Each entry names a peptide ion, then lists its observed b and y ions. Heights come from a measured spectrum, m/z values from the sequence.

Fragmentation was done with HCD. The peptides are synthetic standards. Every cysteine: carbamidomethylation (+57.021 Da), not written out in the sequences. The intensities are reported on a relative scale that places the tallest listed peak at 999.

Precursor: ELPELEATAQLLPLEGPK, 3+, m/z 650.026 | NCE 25
	243.1339 [129] = b2
	301.1870 [42] = y3
	320.6869 [143] = y6 2+
	340.1867 [51] = b3
	377.2289 [67] = y7 2+
	430.2296 [20] = y4
	469.2293 [62] = b4
	497.8002 [23] = y9 2+
	582.3134 [13] = b5
	619.3611 [15] = y12 2+
	640.3665 [999] = y6
	711.3560 [57] = b6
	740.4245 [11] = y14 2+
	753.4505 [416] = y7
	782.3931 [54] = b7
	853.4722 [181] = y16 2+
	866.5346 [306] = y8
	883.4407 [60] = b8
	954.4778 [50] = b9
	994.5931 [125] = y9
	1065.6302 [37] = y10
	1082.5364 [126] = b10
	1166.6780 [24] = y11
	1195.6205 [59] = b11

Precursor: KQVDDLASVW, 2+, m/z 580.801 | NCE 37
	205.0972 [999] = y1
	257.1608 [64] = b2
	293.6452 [18] = b5 2+
	304.1656 [151] = y2
	350.1872 [10] = b6 2+
	356.2292 [119] = b3
	391.1976 [11] = y3
	429.2218 [9] = b8 2+
	471.2562 [107] = b4
	586.2831 [405] = b5
	699.3672 [361] = b6
	770.4043 [187] = b7
	857.4363 [246] = b8
	956.5048 [67] = b9

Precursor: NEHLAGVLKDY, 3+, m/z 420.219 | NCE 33
	182.0812 [228] = y1
	269.6472 [150] = y4 2+
	297.1081 [154] = y2
	319.1814 [42] = y5 2+
	381.1517 [680] = b3
	425.2031 [999] = y3
	494.2358 [258] = b4
	538.2871 [997] = y4
	539.2880 [268] = b10 2+
	565.2729 [118] = b5
	622.2944 [380] = b6
	637.3555 [54] = y5
	694.3770 [157] = y6
	721.3628 [59] = b7
	765.4141 [78] = y7
	878.4982 [66] = y8

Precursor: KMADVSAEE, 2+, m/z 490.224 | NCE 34
	148.0604 [999] = y1
	260.1427 [18] = b2
	277.1030 [91] = y2
	316.6573 [13] = b6 2+
	331.1798 [59] = b3
	348.1401 [18] = y3
	416.6971 [1] = b8 2+
	435.1722 [15] = y4
	446.2068 [89] = b4
	534.2406 [3] = y5
	545.2752 [95] = b5
	632.3073 [82] = b6
	703.3444 [176] = b7
	832.3869 [92] = b8

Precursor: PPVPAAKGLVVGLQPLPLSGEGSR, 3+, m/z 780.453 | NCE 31
	175.1190 [19] = y1
	195.1128 [23] = b2
	294.1812 [169] = b3
	319.1725 [44] = y3
	391.2340 [8] = b4
	401.7063 [196] = y8 2+
	416.2580 [19] = b9 2+
	448.2150 [6] = y4
	458.2484 [15] = y9 2+
	462.2711 [24] = b5
	465.7922 [53] = b10 2+
	505.2365 [29] = y5
	506.7747 [72] = y10 2+
	515.3264 [58] = b11 2+
	533.3082 [51] = b6
	543.8372 [43] = b12 2+
	592.2686 [78] = y6
	600.3792 [78] = b13 2+
	661.4032 [49] = b7
	664.4084 [176] = b14 2+
	705.3526 [29] = y7
	712.9348 [34] = b15 2+
	718.4246 [14] = b8
	769.4769 [34] = b16 2+
	802.4053 [604] = y8
	831.5087 [49] = b9
	915.4894 [61] = y9
	930.5771 [76] = b10
	1012.5422 [999] = y10
	1023.5889 [17] = y21 2+
	1029.6455 [58] = b11
	1086.6670 [24] = b12
	1140.6007 [89] = y11
	1199.7511 [67] = b13
	1253.6848 [22] = y12
	1310.7063 [64] = y13
	1327.8097 [79] = b14
	1409.7747 [15] = y14
	1537.9464 [8] = b16

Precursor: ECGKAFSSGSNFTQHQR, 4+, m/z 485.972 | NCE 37
	175.1190 [502] = y1
	220.6219 [68] = y3 2+
	290.0805 [42] = b2
	303.1775 [562] = y2
	335.1750 [151] = y5 2+
	408.7092 [165] = y6 2+
	434.1869 [37] = b8 2+
	440.2365 [734] = y3
	465.7307 [103] = y7 2+
	509.2467 [107] = y8 2+
	537.7574 [239] = y9 2+
	551.2693 [197] = y15 3+
	568.2950 [610] = y4
	624.7894 [79] = y11 2+
	669.3427 [999] = y5
	698.3237 [110] = y12 2+
	816.4111 [357] = y6
	826.4004 [66] = y15 2+
	930.4540 [145] = y7
	1017.4861 [56] = y8
	1074.5076 [71] = y9
	1161.5396 [60] = y10
	1248.5715 [53] = y11

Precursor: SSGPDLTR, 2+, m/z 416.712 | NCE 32
	175.0713 [183] = b2
	175.1190 [530] = y1
	276.1666 [190] = y2
	301.1689 [999] = y5 2+
	329.6796 [175] = y6 2+
	389.2507 [437] = y3
	504.2776 [792] = y4
	601.3304 [519] = y5
	658.3519 [891] = y6
	745.3839 [128] = y7